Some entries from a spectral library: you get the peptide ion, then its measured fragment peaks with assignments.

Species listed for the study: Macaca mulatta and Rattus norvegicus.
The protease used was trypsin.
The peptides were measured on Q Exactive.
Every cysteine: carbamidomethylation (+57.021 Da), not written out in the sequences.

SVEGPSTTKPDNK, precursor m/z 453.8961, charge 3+
102.055/0.10 <immonium E>;
110.071/0.25;
114.091/0.06;
115.087/0.11;
129.102/0.23 <y1-H2O+>;
130.086/0.08 <y1-NH3+>;
131.081/0.14 <y2++>;
141.065/0.05;
143.081/0.06;
147.112/0.12 <y1+>;
159.076/0.13;
159.112/1.00 <a2+>;
175.119/0.19;
187.107/0.24 <b2+>;
215.138/0.22;
243.132/0.10;
246.126/0.12;
256.092/0.05;
261.155/0.20 <y2+>;
267.108/0.07;
338.181/0.19;
400.265/0.14;
417.245/0.10;
473.234/0.18 <y4+>;
494.262/0.06 <y9++>;
504.274/0.10;
522.766/0.06 <y10++>;
568.219/0.07;
578.288/0.06 <y11-H2O++>;
633.318/0.24;
634.307/0.13;
639.288/0.13;
664.323/0.41;
702.375/0.07 <y6+>;
748.345/0.33;
768.330/0.10;
793.365/0.11;
803.424/0.07 <y7+>;
835.374/0.08;
890.463/0.07 <y8+>
Probability: 99%

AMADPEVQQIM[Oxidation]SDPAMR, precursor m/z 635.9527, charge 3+
143.117/0.21;
147.113/0.15;
169.060/0.07;
173.092/0.09;
175.090/0.36 <a2+>;
175.118/0.37 <y1+>;
187.071/0.23;
199.106/0.08;
203.083/0.21 <b2+>;
227.101/0.27;
228.133/0.19;
240.132/0.17;
258.144/0.09;
286.139/0.34 <y5-H2O++>;
288.201/0.40;
319.064/0.07;
326.170/0.10 <int PEV>;
339.204/0.09;
340.180/0.10;
357.214/0.08;
474.248/1.00 <y4+>;
578.273/0.33;
604.330/0.18;
617.943/0.18;
618.944/0.24;
620.356/0.08;
676.309/0.15 <y6+>;
714.317/0.07 <b7+>;
759.343/0.21 <y13++>;
760.427/0.70;
823.340/0.20 <y7+>;
871.453/0.29;
872.417/0.09;
888.473/0.42;
936.418/0.08 <y8+>;
955.377/0.09;
958.515/0.07;
983.365/0.34;
987.542/0.30;
1192.543/0.07 <y10+>
Probability: 99%

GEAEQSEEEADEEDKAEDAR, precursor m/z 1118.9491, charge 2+
168.065/0.18;
171.112/0.16;
175.119/0.07 <y1+>;
186.076/0.10;
187.071/0.17 <b2+>;
201.086/0.09 <int EA>;
204.086/0.46;
242.149/0.06;
246.155/1.00 <y2+>;
258.107/0.30 <b3+>;
274.090/0.14;
276.167/0.06;
361.182/0.17 <y3+>;
366.139/0.20;
387.151/0.08 <b4+>;
490.223/0.08 <y4+>;
515.213/0.07 <b5+>;
561.262/0.29 <y5+>;
689.361/0.28 <y6+>;
703.390/0.09;
804.380/0.18 <y7+>;
917.376/0.07 <y16-NH3++>;
933.422/0.09 <y8+>;
1017.483/0.15;
1025.907/0.07 <y18++>;
1061.408/0.08;
1062.468/0.28 <y9+>;
1110.440/0.15 <p-NH3++>;
1159.476/0.06 <y10-H2O+>;
1169.471/0.07;
1177.493/0.26 <y10+>;
1248.523/0.45 <y11+>;
1377.560/0.36 <y12+>;
1378.580/0.15;
1506.633/0.29 <y13+>;
1635.661/0.16 <y14+>;
1722.680/0.41 <y15+>;
1723.715/0.22;
1991.779/0.19;
1993.699/0.06
Probability: 99%

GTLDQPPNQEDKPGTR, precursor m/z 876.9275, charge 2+
129.102/0.06;
159.075/0.04 <b2+>;
175.119/0.05 <y1+>;
244.090/0.04;
254.148/0.18 <b3-H2O+>;
309.156/0.04 <int PPN>;
387.186/0.09 <b4+>;
430.240/0.33 <y4+>;
431.175/0.16;
497.241/0.06 <b5-H2O+>;
515.246/0.07 <b5+>;
558.335/0.37 <y5+>;
619.806/0.56 <y11++>;
675.324/0.19 <y12-NH3++>;
681.282/0.15 <int PPNQED>;
802.401/0.06 <y7+>;
809.364/0.07;
1141.560/0.37 <y10+>;
1221.611/0.05;
1238.610/1.00 <y11+>;
1349.629/0.05 <y12-NH3+>
Probability: 99%